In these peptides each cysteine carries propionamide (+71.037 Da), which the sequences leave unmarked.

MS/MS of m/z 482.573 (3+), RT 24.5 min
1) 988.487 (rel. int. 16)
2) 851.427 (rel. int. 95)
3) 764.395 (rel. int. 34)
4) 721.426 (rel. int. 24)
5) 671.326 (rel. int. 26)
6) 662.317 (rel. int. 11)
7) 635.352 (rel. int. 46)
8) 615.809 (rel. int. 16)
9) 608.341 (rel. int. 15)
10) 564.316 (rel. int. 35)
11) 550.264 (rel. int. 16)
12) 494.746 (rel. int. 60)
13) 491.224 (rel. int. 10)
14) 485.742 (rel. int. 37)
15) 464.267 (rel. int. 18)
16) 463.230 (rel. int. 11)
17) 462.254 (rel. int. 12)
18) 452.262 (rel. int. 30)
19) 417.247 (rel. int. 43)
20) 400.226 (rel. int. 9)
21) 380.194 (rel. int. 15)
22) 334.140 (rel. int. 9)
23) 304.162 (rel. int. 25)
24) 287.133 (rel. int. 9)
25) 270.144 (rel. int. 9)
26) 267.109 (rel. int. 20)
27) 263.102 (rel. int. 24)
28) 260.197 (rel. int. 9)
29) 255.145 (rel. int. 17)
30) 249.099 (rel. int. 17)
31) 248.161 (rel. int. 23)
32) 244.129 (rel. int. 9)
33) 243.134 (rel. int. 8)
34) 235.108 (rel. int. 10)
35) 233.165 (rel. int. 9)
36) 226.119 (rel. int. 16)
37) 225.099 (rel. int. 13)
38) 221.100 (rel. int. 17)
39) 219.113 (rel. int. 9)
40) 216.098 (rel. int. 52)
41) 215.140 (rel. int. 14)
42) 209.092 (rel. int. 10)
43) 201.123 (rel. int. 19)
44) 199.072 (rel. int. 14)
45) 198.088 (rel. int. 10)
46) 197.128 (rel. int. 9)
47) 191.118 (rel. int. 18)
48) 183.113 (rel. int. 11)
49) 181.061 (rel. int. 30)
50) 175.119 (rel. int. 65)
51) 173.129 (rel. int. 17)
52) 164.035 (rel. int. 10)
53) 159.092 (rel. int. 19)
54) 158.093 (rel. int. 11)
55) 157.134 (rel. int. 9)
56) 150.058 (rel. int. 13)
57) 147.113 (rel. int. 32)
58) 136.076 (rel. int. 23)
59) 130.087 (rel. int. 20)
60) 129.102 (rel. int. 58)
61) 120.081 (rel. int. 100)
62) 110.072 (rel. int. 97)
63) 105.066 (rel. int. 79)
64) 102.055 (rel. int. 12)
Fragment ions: 175.119: y1, 304.162: y2, 417.247: y3, 564.316: y4, 635.352: y5, 764.395: y6, 851.427: y7, 988.487: y8, 494.746: y8^2, 615.809: y10^2, 216.098: b2, 158.093: y1-NH3, 287.133: y2-NH3, 485.742: y8-H2O^2, 550.264: y9-H2O^2, 671.326: y11-NH3^2, 198.088: b2-H2O, 199.072: b2-NH3, 191.118: internal-AF-CO, 215.140: internal-LE-CO, 219.113: internal-AF, 225.099: internal-HS, 243.134: internal-LE, 249.099: internal-EH-H2O, 267.109: internal-EH, 380.194: internal-LEH, 102.055: imm E, 110.072: imm H, 120.081: imm F
Proposed peptides:
1. SQLEHSEAFIER (very strong)
Molecular formula: C62H96N18O22
Bond coverage: 9 of 11
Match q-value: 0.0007
Termini: one end was not made by the enzyme
Stretches of unproven order: S1-Q2, L3-E4

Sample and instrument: The enzyme used for digestion was trypsin. Measurements were performed with Q Exactive as the instrument.